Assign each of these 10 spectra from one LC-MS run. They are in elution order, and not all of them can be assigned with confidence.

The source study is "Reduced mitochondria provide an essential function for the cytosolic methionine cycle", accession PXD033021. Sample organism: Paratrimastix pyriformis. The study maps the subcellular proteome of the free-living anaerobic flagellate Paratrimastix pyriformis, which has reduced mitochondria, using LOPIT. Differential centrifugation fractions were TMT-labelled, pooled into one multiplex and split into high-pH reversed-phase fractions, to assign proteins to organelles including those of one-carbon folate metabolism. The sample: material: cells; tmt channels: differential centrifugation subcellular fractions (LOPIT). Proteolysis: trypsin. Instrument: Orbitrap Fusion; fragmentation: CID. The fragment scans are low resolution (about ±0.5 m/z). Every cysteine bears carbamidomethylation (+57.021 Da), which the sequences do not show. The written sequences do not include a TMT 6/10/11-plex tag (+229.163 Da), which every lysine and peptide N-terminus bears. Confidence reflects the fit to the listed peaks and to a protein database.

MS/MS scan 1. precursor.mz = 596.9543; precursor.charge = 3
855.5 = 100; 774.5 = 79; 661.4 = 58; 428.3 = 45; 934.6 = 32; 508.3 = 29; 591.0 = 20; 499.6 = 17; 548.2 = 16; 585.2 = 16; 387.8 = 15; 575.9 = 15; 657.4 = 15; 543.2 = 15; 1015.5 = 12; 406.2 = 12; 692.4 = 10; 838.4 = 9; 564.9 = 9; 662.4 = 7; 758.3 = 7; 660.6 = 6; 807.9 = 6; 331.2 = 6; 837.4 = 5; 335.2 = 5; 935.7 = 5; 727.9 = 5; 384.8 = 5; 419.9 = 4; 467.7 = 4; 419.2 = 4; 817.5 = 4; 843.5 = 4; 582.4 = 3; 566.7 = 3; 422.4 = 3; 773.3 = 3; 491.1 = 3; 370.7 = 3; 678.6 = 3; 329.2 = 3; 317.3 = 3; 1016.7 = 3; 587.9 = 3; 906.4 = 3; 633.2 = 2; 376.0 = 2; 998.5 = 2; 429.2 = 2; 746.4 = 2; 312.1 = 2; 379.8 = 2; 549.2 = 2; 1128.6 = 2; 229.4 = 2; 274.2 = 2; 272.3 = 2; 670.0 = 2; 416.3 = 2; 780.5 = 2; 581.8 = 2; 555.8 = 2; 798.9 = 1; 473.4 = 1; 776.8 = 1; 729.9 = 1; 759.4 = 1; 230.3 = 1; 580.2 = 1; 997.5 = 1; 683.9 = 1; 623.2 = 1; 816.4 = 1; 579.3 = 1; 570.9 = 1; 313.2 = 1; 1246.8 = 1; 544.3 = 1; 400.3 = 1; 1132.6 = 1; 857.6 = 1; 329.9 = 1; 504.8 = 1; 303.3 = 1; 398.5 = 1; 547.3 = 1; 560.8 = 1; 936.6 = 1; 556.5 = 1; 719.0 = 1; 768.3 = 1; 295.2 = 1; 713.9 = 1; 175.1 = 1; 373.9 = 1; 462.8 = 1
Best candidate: TCGLLCPTNHACR
Match confidence: 99%
Molecular formula: C69[13C]4H122N23[15N]O22S3; Monoisotopic mass: 1787.8432 Da; Error: -1.2 ppm; Bonds covered: 12 of 12; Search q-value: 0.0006; Measured neutral mass: 1787.841 Da; Order not shown by the fragments: none
Matched peaks:
317.3	y(2)-H2O
329.2	y(5)^2
331.2	b(1)
335.2	y(2)
387.8	b(5)^2
406.2	y(3)
419.2	y(7)-H2O^2
428.3	y(7)^2
467.7	b(6)^2
491.1	b(2)
499.6	y(8)-H2O^2 or y(8)-NH3^2
508.3	y(8)^2
543.2	y(4)
544.3	y(4) iso1
548.2	b(3)
549.2	b(3) iso1
564.9	y(9)^2
591.0	parent-H2O^3
657.4	y(5)
661.4	b(4)
662.4	b(4) iso1
692.4	b(10)^2
727.9	b(11)^2
758.3	y(6)
759.4	y(6) iso1
774.5	b(5)
807.9	b(12)^2
838.4	y(7)-NH3
855.5	y(7)
934.6	b(6)
935.7	b(6) iso1
998.5	y(8)-NH3
1015.5	y(8)

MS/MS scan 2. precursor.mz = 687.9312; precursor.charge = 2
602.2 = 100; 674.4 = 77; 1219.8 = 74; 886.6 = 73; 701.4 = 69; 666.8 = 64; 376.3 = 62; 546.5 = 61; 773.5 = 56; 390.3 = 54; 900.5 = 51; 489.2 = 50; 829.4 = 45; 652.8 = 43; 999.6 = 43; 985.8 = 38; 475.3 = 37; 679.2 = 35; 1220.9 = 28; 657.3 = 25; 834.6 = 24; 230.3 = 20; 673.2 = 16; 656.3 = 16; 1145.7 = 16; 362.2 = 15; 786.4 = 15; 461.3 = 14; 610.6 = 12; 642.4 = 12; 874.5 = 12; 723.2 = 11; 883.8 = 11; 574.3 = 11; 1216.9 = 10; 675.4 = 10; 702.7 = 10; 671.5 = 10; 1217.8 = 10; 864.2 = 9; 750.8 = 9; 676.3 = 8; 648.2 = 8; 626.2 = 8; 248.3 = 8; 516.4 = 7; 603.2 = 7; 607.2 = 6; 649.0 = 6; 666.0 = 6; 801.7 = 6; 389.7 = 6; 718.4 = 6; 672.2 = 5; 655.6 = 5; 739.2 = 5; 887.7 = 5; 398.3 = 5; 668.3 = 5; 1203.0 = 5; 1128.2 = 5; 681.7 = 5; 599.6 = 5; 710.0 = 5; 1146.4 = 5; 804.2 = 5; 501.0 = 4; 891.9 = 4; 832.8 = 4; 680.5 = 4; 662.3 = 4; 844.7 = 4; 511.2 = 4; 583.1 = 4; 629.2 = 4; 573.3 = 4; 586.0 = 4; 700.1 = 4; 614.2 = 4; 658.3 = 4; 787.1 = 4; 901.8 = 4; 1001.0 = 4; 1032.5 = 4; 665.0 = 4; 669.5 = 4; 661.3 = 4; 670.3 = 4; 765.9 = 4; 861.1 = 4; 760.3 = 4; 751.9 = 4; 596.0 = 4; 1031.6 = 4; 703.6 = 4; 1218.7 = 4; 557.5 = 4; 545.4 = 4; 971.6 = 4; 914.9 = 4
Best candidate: CVLVQAVK
Match confidence: 99%
Molecular formula: C56[13C]8H113N13[15N]2O15S; Monoisotopic mass: 1373.8470 Da; Error: +0.6 ppm; Bonds covered: 7 of 7; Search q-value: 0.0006; Measured neutral mass: 1373.848 Da; Order not shown by the fragments: none
Matched peaks:
362.2	a(1)
376.3	y(1)
390.3	b(1)
461.3	a(2)
475.3	y(2)
489.2	b(2)
546.5	y(3)
574.3	a(3)
602.2	b(3)
603.2	b(3) iso1
657.3	y(4)-NH3
658.3	y(4)-NH3 iso1
674.4	y(4)
675.4	y(4) iso1
679.2	parent-H2O^2
701.4	b(4)
773.5	y(5)
829.4	b(5)
886.6	y(6)
887.7	y(6) iso1
900.5	b(6)
971.6	a(7)
985.8	y(7)
999.6	b(7)

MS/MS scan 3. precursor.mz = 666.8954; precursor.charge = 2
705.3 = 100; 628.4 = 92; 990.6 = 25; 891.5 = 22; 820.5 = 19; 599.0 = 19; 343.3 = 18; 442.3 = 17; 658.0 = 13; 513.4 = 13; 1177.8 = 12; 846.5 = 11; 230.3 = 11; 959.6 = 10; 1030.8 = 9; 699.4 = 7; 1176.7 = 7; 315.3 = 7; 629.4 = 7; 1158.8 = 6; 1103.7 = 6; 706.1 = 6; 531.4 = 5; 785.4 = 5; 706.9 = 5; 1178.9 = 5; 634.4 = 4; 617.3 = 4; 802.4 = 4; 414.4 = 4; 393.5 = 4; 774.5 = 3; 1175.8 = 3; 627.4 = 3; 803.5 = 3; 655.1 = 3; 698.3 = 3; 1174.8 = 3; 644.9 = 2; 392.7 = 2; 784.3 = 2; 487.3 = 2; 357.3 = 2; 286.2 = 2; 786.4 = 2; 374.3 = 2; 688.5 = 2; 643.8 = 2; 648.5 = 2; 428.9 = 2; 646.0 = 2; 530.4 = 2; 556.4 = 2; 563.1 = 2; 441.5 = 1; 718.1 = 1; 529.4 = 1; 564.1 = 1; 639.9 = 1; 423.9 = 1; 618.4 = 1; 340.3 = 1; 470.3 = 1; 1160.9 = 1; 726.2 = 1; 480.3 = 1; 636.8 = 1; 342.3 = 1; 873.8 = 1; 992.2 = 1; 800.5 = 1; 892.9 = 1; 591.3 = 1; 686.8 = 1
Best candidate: LVAN[+0.9840]AFLAQR
Match confidence: 99%
Molecular formula: C58[13C]4H102N15[15N]O16; Monoisotopic mass: 1331.7764 Da; Error: -0.1 ppm; Bonds covered: 9 of 9; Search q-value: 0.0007; Measured neutral mass: 1331.776 Da; Order not shown by the fragments: none
Matched peaks:
286.2	y(2)-NH3
315.3	a(1)
343.3	b(1)
357.3	y(3)-NH3
374.3	y(3)
414.4	a(2)
442.3	b(2)
487.3	y(4)
513.4	b(3)
617.3	y(5)-NH3
618.4	y(5)-NH3 iso1
628.4	b(4)
629.4	b(4) iso1
634.4	y(5)
658.0	parent-H2O^2
699.4	b(5)
705.3	y(6)
706.1	y(6) iso1
802.4	y(7)-H2O
820.5	y(7)
846.5	b(6)
891.5	y(8)
959.6	b(7)
990.6	y(9)
1030.8	b(8)
1158.8	b(9)

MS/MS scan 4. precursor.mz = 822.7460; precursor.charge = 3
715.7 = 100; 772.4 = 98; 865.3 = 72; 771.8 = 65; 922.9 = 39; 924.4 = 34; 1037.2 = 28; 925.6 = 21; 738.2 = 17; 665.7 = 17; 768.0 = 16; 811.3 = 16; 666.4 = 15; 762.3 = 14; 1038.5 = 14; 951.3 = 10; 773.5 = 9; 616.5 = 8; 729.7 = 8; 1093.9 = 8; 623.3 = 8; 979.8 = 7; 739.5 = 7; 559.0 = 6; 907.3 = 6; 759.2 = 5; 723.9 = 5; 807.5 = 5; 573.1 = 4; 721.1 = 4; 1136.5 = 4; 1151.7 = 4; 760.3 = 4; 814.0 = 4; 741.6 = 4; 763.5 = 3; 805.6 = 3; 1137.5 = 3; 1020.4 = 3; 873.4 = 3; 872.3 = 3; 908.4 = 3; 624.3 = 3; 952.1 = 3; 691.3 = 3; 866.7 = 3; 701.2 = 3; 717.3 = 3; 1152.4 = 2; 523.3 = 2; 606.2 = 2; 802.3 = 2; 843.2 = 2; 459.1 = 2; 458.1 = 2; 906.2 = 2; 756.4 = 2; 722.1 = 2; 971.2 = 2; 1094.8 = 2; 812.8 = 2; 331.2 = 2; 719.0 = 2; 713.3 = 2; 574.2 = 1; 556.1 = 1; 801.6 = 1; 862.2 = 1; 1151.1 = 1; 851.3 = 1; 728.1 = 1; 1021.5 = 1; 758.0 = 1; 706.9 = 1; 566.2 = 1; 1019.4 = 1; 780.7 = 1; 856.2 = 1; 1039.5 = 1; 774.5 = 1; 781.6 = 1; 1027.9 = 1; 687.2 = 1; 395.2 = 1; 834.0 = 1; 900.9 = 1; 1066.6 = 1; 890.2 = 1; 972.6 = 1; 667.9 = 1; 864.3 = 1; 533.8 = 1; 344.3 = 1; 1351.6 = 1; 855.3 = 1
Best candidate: EAEKEADVVIWDGGNNDF
Match confidence: 99%
Molecular formula: C103[13C]8H166N24[15N]2O37; Monoisotopic mass: 2465.2116 Da; Error: +1.8 ppm; Bonds covered: 9 of 17; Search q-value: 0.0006; Measured neutral mass: 2465.216 Da; Order not shown by the fragments: E1-E5, G14-F18
Matched peaks:
523.3	b(5)^2
559.0	b(6)^2
606.2	y(6)-NH3
616.5	b(7)^2
623.3	y(6)
624.3	y(6) iso1
665.7	b(8)^2
715.7	b(9)^2
738.2	y(7)
772.4	b(10)^2
865.3	b(11)^2
907.3	y(8)-NH3
908.4	y(8)-NH3 iso1
922.9	b(12)^2
924.4	y(8)
951.3	b(13)^2
1020.4	y(9)-NH3
1021.5	y(9)-NH3 iso1
1136.5	y(10)
1137.5	y(10) iso1

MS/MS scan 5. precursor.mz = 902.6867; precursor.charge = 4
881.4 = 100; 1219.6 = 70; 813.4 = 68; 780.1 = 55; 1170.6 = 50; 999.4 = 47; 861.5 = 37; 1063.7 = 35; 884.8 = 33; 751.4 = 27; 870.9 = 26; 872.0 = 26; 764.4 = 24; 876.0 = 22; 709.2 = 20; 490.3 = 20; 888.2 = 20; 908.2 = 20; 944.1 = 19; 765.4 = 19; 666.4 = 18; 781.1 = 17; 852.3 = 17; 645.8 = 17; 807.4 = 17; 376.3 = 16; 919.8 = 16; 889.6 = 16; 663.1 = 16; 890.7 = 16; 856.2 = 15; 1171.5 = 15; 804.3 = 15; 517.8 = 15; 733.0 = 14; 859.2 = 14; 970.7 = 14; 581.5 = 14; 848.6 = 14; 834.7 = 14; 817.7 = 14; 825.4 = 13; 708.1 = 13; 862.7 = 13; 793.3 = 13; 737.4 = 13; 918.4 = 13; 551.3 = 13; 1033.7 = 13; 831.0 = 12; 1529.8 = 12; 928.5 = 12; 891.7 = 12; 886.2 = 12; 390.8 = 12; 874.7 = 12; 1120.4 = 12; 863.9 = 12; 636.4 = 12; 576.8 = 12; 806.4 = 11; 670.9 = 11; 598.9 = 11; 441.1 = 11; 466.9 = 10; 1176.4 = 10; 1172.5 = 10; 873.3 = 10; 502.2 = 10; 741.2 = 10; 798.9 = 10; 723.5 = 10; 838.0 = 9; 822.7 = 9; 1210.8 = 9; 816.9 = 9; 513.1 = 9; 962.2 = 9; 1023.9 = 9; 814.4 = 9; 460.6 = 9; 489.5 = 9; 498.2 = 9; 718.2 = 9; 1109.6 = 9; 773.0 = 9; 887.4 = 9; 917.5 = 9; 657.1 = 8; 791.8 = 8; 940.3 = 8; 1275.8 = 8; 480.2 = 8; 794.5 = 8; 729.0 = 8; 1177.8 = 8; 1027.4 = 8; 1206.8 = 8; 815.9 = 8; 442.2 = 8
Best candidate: YAAMGGCTEPTLEGMSYGIVQAGFVNHCK at M+1
Match confidence: 40%
Alternative assignments: YAAMGGCTEPTLEGMSYGIVQAGFVN[+0.9840]HCK 25%; YAAMGGCTEPTLEGMSYGIVQ[+0.9840]AGFVNHCK 15%; other 20%
Measured neutral mass: 3606.718 Da (M+1 peak)
Matched peaks (first sequence):
376.3	y(1)
666.4	b(4)
723.5	b(5)
780.1	y(12)^2
813.4	y(20)^3
834.7	b(14)^2
861.5	y(13)^2
970.7	y(15)^2
999.4	y(16)^2
1033.7	y(6)
1063.7	y(17)^2
1120.4	y(18)^2
1170.6	b(9) or y(19)^2

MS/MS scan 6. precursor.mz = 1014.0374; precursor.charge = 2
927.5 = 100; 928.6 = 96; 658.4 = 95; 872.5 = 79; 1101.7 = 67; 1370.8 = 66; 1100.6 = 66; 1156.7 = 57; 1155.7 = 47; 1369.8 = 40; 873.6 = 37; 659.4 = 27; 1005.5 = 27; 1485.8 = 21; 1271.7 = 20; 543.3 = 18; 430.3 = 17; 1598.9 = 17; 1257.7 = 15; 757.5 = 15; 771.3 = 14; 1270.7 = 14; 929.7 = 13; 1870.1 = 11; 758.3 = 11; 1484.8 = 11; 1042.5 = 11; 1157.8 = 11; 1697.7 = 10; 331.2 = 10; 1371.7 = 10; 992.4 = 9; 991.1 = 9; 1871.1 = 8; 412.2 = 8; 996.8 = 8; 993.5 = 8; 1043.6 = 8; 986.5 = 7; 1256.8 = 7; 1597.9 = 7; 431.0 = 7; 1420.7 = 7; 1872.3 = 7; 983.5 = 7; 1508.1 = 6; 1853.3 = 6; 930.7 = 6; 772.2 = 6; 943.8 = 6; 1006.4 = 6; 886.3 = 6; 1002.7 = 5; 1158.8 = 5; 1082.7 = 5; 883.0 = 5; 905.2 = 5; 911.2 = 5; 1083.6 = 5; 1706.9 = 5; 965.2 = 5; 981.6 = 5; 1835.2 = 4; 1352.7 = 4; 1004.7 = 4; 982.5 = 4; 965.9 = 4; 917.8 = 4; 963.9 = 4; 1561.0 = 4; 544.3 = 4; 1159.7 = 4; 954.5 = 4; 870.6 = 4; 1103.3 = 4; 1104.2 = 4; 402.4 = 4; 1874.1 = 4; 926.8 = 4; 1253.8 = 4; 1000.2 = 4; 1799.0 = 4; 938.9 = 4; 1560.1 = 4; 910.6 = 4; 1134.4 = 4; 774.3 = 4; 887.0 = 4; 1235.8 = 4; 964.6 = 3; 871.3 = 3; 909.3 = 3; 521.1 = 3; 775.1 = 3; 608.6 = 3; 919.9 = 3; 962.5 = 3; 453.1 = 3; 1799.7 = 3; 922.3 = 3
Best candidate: TVLDVDLN[+0.9840]GVYSAQFR
Match confidence: 99%
Molecular formula: C88[13C]4H144N21[15N]O29; Monoisotopic mass: 2026.0574 Da; Error: +1.4 ppm; Bonds covered: 10 of 15; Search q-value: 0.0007; Measured neutral mass: 2026.060 Da; Order not shown by the fragments: Y11-R16
Matched peaks:
331.2	b(1)
402.4	a(2)
412.2	b(2)-H2O
430.3	b(2)
543.3	b(3)
544.3	b(3) iso1
658.4	b(4)
659.4	b(4) iso1
757.5	b(5)
771.3	y(6)
772.2	y(6) iso1
870.6	y(7)
872.5	b(6)
873.6	b(6) iso1
927.5	y(8)
1042.5	y(9)
1043.6	y(9) iso1
1082.7	b(8)-H2O
1100.6	b(8)
1155.7	y(10)
1256.8	b(10)
1270.7	y(11)
1352.7	y(12)-NH3
1369.8	y(12)
1484.8	y(13)
1597.9	y(14)

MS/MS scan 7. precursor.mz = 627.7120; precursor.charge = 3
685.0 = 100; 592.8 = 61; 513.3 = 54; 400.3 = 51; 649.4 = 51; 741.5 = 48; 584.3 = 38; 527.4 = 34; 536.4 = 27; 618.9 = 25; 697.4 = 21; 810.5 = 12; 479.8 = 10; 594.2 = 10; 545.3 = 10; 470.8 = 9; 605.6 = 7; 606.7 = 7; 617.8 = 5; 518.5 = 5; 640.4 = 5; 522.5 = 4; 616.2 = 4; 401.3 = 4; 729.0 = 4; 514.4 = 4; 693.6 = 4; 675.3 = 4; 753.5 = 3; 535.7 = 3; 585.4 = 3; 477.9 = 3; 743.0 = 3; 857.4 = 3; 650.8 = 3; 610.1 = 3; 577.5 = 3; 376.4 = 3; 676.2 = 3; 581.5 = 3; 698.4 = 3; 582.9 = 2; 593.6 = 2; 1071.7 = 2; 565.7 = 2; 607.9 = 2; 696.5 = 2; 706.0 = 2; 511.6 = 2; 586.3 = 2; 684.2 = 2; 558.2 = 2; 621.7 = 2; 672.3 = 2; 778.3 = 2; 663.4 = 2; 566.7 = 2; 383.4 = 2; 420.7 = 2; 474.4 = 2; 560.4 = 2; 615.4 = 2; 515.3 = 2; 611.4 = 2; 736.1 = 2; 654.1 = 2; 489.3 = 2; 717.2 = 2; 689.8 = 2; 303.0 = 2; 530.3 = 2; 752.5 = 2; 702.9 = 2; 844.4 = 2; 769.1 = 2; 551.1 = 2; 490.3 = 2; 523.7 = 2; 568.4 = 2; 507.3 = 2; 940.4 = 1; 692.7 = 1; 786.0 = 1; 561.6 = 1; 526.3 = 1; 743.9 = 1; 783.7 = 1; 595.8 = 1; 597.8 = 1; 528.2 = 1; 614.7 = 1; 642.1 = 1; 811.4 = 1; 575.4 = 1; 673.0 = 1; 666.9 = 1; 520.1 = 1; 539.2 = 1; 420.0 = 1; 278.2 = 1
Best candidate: MIAPSQTLLLALPQR
Match confidence: 99%
Molecular formula: C82[13C]4H150N21[15N]O22S; Monoisotopic mass: 1880.1120 Da; Error: +1.1 ppm; Bonds covered: 8 of 14; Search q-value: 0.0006; Measured neutral mass: 1880.114 Da; Order not shown by the fragments: M1-A3, P4-Q6, P13-R15
Matched peaks:
400.3	y(3)
401.3	y(3) iso1
470.8	b(7)-H2O^2
479.8	b(7)^2
513.3	y(4)
514.4	y(4) iso1
527.4	b(8)-H2O^2 or b(3)-H2O
536.4	b(8)^2
545.3	b(3)
584.3	y(5)
585.4	y(5) iso1
592.8	b(9)^2
649.4	b(10)^2
685.0	b(11)^2
697.4	y(6)
698.4	y(6) iso1
741.5	b(12)^2
810.5	y(7)
811.4	y(7) iso1
857.4	b(6)
1071.7	b(8)

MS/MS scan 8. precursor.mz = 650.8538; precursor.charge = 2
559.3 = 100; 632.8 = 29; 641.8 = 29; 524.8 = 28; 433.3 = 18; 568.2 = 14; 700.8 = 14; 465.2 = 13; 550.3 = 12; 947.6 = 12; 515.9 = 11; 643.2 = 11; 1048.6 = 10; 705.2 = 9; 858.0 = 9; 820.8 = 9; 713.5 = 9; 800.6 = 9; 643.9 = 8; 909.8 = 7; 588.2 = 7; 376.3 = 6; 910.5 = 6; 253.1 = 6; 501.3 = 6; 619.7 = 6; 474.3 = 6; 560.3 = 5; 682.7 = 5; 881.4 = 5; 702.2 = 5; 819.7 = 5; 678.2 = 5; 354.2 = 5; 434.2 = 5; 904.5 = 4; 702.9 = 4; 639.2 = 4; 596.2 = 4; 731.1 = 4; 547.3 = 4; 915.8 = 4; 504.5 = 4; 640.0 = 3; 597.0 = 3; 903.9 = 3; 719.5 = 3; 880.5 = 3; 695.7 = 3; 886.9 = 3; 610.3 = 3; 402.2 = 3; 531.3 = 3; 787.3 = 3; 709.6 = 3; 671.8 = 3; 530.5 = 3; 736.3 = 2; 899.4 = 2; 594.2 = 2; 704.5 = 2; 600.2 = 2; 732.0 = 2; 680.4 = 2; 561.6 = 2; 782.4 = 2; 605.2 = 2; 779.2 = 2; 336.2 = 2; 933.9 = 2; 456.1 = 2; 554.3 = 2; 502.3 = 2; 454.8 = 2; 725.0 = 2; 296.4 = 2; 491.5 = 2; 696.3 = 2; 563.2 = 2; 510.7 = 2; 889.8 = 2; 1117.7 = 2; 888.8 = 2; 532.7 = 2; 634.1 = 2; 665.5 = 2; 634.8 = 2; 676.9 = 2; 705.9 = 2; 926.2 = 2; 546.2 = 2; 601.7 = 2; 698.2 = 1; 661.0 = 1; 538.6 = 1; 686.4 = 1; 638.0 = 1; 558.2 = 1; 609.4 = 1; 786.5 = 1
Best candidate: TAPTLSFTSF
Match confidence: 90%
Molecular formula: C58[13C]4H94N11[15N]O18; Monoisotopic mass: 1299.6914 Da; Error: +1.3 ppm; Bonds covered: 5 of 9; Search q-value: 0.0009; Measured neutral mass: 1299.693 Da; Order not shown by the fragments: T1-A2, P3-L5, S9-F10
Matched peaks:
253.1	y(2)
354.2	y(3)
402.2	b(2)
501.3	y(4)
502.3	y(4) iso1
588.2	y(5)
641.8	parent-H2O^2
713.5	b(5)
800.6	b(6)
881.4	y(8)-H2O
899.4	y(8)
947.6	b(7)
1048.6	b(8)

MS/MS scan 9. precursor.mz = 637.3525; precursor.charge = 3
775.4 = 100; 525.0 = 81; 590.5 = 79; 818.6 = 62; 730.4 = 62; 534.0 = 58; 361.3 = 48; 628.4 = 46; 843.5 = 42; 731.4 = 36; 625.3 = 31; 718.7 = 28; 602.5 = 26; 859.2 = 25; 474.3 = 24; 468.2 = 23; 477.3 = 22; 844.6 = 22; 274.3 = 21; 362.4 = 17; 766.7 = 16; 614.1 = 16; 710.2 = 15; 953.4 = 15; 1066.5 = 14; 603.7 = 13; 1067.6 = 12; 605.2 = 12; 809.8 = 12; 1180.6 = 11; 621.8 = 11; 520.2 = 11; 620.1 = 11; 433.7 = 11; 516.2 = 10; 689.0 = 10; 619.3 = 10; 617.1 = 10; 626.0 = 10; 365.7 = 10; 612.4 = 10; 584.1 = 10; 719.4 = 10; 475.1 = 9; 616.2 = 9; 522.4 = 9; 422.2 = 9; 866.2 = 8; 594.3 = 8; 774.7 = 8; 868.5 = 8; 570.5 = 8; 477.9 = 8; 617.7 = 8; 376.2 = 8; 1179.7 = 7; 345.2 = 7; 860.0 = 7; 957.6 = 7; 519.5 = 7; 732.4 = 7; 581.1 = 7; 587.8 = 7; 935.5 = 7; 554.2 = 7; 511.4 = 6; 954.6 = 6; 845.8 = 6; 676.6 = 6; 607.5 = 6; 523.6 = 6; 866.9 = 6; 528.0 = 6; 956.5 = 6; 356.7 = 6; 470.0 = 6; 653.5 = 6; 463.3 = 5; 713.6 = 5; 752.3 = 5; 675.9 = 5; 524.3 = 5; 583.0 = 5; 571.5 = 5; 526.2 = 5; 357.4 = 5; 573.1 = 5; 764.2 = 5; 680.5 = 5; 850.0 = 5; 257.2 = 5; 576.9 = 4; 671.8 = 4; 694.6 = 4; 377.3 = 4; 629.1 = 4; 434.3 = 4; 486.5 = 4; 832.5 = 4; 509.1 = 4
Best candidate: DPYFNSLIQQLSVR at M+1
Match confidence: 99%
Molecular formula: C84[13C]4H138N21[15N]O25; Monoisotopic mass: 1908.0308 Da; Bonds covered: 11 of 13; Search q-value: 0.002; Measured neutral mass: 1909.036 Da (M+1 peak); Order not shown by the fragments: P2-Y3, F4-N5
Matched peaks:
274.3	y(2)
345.2	b(1)
361.3	y(3)
362.4	y(3) iso1
365.7	y(6)^2
422.2	y(7)^2
474.3	y(4)
475.1	y(4) iso1
522.4	y(9)^2
525.0	b(7)-H2O^2
534.0	b(7)^2
590.5	b(8)^2
602.5	y(5)
605.2	b(3)
718.7	b(10)^2
730.4	y(6)
731.4	y(6) iso1
775.4	b(11)^2
818.6	b(12)^2
843.5	y(7)
844.6	y(7) iso1
859.2	b(13)-H2O^2
868.5	b(13)^2
935.5	b(6)-H2O
953.4	b(6)
954.6	b(6) iso1
956.5	y(8)
1066.5	b(7)
1067.6	b(7) iso1
1179.7	b(8)

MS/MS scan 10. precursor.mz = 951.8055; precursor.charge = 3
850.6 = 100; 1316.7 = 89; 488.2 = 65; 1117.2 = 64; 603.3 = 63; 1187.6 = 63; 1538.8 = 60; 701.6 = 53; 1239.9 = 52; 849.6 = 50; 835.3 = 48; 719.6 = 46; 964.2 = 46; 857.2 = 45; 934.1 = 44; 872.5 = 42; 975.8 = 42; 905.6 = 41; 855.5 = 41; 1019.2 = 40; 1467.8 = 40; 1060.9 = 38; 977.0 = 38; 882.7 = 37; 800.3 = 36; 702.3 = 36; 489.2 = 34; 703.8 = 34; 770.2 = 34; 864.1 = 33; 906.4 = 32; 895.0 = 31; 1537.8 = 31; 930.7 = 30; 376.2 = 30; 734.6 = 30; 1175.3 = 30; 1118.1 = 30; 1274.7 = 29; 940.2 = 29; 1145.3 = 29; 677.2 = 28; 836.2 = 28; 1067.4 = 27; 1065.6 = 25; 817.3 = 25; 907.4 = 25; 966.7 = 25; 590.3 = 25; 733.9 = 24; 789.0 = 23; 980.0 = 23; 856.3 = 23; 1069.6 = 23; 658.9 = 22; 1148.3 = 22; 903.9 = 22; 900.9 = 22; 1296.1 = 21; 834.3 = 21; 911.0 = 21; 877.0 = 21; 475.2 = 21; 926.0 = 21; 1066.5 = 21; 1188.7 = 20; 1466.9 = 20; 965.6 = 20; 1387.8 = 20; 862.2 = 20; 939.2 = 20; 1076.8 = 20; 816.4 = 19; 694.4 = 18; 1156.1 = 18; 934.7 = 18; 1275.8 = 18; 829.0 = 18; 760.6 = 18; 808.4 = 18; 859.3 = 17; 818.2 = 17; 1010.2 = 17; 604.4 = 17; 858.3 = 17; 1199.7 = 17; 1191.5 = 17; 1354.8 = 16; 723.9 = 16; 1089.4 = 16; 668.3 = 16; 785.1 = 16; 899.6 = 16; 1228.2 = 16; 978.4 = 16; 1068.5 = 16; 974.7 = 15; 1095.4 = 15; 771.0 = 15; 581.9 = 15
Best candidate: VDQFDAPFFGIAPIEAATMDPSQ[+0.9840]R
Match confidence: 95%
Molecular formula: C126[13C]4H194N29[15N]O40S; Monoisotopic mass: 2852.3894 Da; Error: +1.9 ppm; Bonds covered: 10 of 23; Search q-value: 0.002; Measured neutral mass: 2852.395 Da; Order not shown by the fragments: V1-F4, P7-I11, P13-E15, P21-R24
Matched peaks:
488.2	y(4)
603.3	y(5)
604.4	y(5) iso1
658.9	y(12)^2
694.4	y(13)^2
719.6	b(4)
734.6	y(6)
760.6	b(12)-H2O^2
816.4	b(5)-H2O
834.3	b(5)
835.3	y(7)
836.2	y(7) iso1
905.6	b(6)
939.2	b(15)^2
1010.2	b(17)^2
1060.9	b(18)^2
1117.2	b(19)-H2O^2
1316.7	y(12)
1387.8	y(13)
1466.9	b(11)
1537.8	b(12)